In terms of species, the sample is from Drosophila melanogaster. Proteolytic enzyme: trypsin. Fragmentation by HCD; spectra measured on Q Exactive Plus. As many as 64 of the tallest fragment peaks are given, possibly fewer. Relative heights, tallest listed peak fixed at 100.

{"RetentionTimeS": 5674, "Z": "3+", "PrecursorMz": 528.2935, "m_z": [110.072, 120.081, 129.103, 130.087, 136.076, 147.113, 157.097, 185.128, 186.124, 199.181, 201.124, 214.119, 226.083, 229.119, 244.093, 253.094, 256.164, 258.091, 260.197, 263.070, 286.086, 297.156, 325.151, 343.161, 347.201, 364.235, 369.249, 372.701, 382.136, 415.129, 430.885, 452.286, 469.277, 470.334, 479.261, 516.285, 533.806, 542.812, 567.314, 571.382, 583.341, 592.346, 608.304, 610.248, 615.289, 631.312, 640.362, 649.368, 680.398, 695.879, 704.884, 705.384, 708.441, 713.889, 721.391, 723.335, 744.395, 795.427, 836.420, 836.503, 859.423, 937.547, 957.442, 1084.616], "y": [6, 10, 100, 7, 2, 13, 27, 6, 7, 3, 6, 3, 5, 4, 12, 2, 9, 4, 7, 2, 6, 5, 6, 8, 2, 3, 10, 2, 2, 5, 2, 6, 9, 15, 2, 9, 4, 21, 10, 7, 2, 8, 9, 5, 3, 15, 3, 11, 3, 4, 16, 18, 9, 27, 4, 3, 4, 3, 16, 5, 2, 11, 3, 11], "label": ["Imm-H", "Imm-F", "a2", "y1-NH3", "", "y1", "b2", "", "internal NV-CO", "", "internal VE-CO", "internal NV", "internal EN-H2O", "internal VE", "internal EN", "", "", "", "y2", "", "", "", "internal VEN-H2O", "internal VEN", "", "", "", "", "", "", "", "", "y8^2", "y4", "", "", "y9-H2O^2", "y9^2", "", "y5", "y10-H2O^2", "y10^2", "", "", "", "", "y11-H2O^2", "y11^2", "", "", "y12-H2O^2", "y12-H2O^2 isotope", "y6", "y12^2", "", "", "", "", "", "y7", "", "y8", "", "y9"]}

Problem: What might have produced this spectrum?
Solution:
1) GVENVFTQHTPLLK	confident, 99%

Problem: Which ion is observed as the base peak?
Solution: At m/z 129.103 the ion is a2, which denotes the first 2 residues (GV), charge 1+, minus CO.